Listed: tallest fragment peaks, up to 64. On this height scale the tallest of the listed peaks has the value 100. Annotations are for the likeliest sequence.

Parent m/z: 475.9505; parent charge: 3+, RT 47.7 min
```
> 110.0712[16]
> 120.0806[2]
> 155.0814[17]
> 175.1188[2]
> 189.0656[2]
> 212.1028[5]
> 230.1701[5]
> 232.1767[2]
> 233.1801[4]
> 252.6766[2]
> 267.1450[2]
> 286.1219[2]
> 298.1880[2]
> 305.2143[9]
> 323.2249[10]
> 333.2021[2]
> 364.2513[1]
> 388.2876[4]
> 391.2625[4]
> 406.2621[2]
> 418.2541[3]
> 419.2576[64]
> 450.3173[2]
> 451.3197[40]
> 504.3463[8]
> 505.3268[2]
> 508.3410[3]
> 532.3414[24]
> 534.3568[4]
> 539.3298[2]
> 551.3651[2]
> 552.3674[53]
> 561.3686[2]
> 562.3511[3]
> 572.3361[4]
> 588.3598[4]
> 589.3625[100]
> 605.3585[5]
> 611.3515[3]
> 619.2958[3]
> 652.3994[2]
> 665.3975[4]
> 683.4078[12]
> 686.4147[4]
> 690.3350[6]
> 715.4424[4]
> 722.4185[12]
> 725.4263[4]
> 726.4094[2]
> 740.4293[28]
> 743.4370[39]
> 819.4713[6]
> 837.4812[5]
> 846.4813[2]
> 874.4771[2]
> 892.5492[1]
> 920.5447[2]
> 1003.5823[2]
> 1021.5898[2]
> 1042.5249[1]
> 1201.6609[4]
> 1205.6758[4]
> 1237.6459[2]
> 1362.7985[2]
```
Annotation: y_1 +K(+304.21) 451.32, y_2 +T 552.37, y_3 +M 683.41, y_4 +G 740.43, y_5 +P 837.48, b_1 +(+304.21)-N 419.26, b_2 +L 532.34, b_3 +G 589.36, b_4 +P 686.41, b_5 +G 743.44, b_6 +M 874.48, y_2-H2O 534.36, y_3-H2O 665.40, y_3-H2O++ 333.20, y_4-H2O 722.42, y_5-H2O 819.47, b_3-NH3 572.34, b_5-H2O 725.43, b_5-NH3 726.41, a_1 391.26, a_2 504.35, a_3 561.37, a_5 715.44, a_6 846.48, int(GP) 155.08, int(GPG) 212.10, int(PGM) 286.12, intact tag 305.21
Best hit: (+304.21)-NLGPGMTK(+304.21)
Certainty: almost certain
Chemical formula: C50[13C]14H110N12[15N]4O17S
Calculated monoisotopic mass: 1424.8307 Da
Precursor mass error: -0.7 ppm
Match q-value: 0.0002
From protein: Vinculin (Vcl, P85972)
Residues: 163-170
Protein's organism: Rattus norvegicus
Observed mass: 1424.830 Da
Order taken from the database: none

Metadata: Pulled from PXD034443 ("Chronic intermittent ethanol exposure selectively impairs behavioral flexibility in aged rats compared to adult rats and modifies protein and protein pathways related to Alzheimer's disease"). Sample species: Rattus norvegicus. Recorded for this sample: material: hippocampus; time: aged (70 weeks old at start); tmt mix: ethanol gavage and water gavage rats; fraction: 12. The proteins underwent trypsin digestion. These spectra were measured on Q Exactive HF.